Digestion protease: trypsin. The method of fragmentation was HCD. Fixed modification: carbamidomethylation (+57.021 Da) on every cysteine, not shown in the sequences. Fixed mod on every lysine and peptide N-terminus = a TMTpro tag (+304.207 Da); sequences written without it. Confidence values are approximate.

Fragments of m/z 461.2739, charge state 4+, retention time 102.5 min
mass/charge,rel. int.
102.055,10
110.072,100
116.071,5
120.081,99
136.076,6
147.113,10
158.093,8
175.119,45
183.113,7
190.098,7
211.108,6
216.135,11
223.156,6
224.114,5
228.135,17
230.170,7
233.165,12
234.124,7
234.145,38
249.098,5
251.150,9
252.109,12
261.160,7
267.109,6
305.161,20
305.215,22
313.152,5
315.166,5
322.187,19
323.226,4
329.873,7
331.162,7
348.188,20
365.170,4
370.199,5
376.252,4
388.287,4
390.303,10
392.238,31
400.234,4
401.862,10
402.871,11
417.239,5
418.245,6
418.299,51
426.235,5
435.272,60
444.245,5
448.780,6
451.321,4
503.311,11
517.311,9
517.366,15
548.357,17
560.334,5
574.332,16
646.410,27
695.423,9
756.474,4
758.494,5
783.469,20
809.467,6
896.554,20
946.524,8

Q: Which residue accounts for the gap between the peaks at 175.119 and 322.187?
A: For a gap of 147.068, the match is phenylalanine (F), with residue mass 147.068.

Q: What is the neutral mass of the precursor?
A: 1841.066 Da, which is the difference m/z − 1.00728 multiplied by 4.

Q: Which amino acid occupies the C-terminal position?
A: Arginine, i.e. R.

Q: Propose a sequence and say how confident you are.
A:
1. LVEHLHNFILFR 99%

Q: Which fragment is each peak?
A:
102.06  imm E
110.07  imm H
120.08  imm F
158.09  y1-NH3
175.12  y1
223.16  internal-HL-CO
224.11  internal-HN-CO
233.17  internal-FI-CO
249.10  internal-EH-H2O
251.15  internal-HL
252.11  internal-HN
261.16  internal-FI
267.11  internal-EH
305.16  y2-NH3
305.22  cleaved tag
322.19  y2
390.30  a1
392.24  b4²⁺
418.25  y3-NH3
418.30  b1
435.27  y3
448.78  b5²⁺
517.31  b6²⁺
517.37  b2
548.36  y4
574.33  b7²⁺
646.41  b3
695.42  y5
783.47  b4
809.47  y6
896.55  b5
946.52  y7

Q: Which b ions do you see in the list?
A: b1, b2, b3, b4, b5, b6 and b7.

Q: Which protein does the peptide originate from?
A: ATP-binding cassette sub-family D member 3 (ABCD3, P28288, Homo sapiens), residues 299 to 310.

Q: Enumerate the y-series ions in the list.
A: y1, y2, y3, y4, y5, y6 and y7.

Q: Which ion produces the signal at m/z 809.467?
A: m/z 809.467 = y6; the last 6 residues (NFILFR), charge 1+.